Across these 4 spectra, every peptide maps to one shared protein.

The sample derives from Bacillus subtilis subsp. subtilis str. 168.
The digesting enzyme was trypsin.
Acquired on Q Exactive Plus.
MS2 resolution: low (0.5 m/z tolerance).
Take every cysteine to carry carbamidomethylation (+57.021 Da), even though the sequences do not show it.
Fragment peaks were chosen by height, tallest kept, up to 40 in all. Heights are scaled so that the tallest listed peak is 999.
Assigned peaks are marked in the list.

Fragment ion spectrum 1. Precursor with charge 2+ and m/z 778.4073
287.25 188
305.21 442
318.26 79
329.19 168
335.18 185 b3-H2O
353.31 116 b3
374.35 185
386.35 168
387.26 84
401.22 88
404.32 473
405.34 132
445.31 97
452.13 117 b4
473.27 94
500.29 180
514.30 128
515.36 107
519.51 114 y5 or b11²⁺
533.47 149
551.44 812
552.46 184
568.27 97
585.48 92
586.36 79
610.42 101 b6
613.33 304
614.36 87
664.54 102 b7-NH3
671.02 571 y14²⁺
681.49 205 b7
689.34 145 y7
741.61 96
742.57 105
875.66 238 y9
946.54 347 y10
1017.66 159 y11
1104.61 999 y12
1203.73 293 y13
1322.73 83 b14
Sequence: SQHVSAAVSGIADVSK (firm)

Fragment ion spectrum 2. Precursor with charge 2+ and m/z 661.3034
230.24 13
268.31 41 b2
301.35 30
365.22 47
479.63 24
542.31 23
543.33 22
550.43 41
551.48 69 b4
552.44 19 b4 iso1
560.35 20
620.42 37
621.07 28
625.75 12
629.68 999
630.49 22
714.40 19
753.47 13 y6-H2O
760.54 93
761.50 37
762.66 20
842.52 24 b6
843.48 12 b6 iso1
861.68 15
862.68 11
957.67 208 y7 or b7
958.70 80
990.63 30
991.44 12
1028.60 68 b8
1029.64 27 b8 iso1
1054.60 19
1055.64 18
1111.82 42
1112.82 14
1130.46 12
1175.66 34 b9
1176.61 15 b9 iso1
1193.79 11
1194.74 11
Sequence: (pyro)-QRPWYQDAM(ox)K (firm)

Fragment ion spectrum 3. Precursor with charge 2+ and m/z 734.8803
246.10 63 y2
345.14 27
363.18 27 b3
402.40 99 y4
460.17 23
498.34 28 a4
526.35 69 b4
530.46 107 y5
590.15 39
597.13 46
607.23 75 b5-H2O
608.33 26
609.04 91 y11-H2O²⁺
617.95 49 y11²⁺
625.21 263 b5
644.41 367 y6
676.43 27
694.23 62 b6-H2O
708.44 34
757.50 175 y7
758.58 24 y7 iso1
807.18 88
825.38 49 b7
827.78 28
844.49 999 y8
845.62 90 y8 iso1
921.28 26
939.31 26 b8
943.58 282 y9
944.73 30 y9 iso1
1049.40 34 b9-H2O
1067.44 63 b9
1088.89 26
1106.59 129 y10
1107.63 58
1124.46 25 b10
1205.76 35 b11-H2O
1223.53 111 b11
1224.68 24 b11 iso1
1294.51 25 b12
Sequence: FSQYVSINQGVAR (firm)

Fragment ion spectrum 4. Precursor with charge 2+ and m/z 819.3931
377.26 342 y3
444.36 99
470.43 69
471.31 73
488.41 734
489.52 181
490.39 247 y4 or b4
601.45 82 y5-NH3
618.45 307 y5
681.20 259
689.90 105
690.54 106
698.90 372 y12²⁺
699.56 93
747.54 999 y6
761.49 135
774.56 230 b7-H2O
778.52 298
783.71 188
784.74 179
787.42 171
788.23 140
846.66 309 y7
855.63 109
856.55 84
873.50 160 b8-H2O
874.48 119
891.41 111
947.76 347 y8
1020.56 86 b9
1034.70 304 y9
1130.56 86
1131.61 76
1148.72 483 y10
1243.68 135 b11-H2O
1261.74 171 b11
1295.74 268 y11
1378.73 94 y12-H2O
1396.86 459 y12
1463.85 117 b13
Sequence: LQTM(ox)NSTVEQLSDR (firm)

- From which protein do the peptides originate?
  Methyl-accepting chemotaxis protein McpB (mcpB, P39215).

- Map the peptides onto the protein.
  FSQYVSINQGVAR (99-111), QRPWYQDAMK (137-146), LQTMNSTVEQLSDR (586-599), SQHVSAAVSGIADVSK (600-615).

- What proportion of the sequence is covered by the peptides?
  Sequence coverage: 53/662 residues, 8%.